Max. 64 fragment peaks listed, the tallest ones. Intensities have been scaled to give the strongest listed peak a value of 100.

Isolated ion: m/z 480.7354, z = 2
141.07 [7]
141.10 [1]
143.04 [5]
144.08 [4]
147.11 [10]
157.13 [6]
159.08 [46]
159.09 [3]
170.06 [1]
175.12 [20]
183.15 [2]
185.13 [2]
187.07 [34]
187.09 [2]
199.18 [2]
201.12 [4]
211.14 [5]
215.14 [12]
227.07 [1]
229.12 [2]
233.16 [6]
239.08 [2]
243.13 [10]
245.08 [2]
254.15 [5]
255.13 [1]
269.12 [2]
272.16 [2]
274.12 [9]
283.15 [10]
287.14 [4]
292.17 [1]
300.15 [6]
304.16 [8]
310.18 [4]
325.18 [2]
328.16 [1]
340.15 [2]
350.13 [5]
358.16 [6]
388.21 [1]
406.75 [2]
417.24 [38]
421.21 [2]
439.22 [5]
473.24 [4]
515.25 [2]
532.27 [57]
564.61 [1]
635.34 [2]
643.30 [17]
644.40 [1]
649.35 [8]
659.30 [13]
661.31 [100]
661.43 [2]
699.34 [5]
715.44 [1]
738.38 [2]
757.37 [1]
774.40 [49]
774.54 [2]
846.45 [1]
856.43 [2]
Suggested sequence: DALEDLER, probability 99%
Elemental formula: C39H65N11O17
Cleavages seen: 6 of 7
Precursor neutral mass: 959.456 Da
Residues the ladder does not order: D1-A2
Ion assignments:
141.07 [7] "?"
141.10 [1] "?"
143.04 [5] "?"
144.08 [4] "?"
147.11 [10] "?"
157.13 [6] "int. AL-28"
159.08 [46] "a2"
159.09 [3] "?"
170.06 [1] "?"
175.12 [20] "y1"
183.15 [2] "?"
185.13 [2] "int. AL"
187.07 [34] "b2"
187.09 [2] "?"
199.18 [2] "?"
201.12 [4] "int. DL-28"
211.14 [5] "?"
215.14 [12] "int. LE-28"
227.07 [1] "int. ED-18"
229.12 [2] "int. DL"
233.16 [6] "?"
239.08 [2] "?"
243.13 [10] "int. LE"
245.08 [2] "int. ED"
254.15 [5] "?"
255.13 [1] "?"
269.12 [2] "?"
272.16 [2] "a3"
274.12 [9] "?"
283.15 [10] "?"
287.14 [4] "y2-17"
292.17 [1] "?"
300.15 [6] "b3"
304.16 [8] "y2"
310.18 [4] "?"
325.18 [2] "?"
328.16 [1] "?"
340.15 [2] "int. LED-18"
350.13 [5] "?"
358.16 [6] "int. LED"
388.21 [1] "?"
406.75 [2] "?"
417.24 [38] "y3"
421.21 [2] "?"
439.22 [5] "?"
473.24 [4] "?"
515.25 [2] "y4-17"
532.27 [57] "y4"
564.61 [1] "?"
635.34 [2] "?"
643.30 [17] "y5-18"
644.40 [1] "?"
649.35 [8] "?"
659.30 [13] "?"
661.31 [100] "y5"
661.43 [2] "?"
699.34 [5] "?"
715.44 [1] "?"
738.38 [2] "?"
757.37 [1] "y6-17"
774.40 [49] "y6"
774.54 [2] "?"
846.45 [1] "?"
856.43 [2] "?"

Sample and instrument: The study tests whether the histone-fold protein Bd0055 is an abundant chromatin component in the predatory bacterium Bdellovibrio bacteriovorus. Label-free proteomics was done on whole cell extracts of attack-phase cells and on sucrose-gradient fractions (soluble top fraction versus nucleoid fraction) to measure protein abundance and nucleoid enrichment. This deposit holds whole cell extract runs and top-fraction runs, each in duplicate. Experimental condition: organism: Bdellovibrio bacteriovorus; material: cells; extract: whole cell extract; method: Q Exactive, HCD, 120 min gradient. Cleavage enzyme: trypsin. Precursor fragmentation: HCD.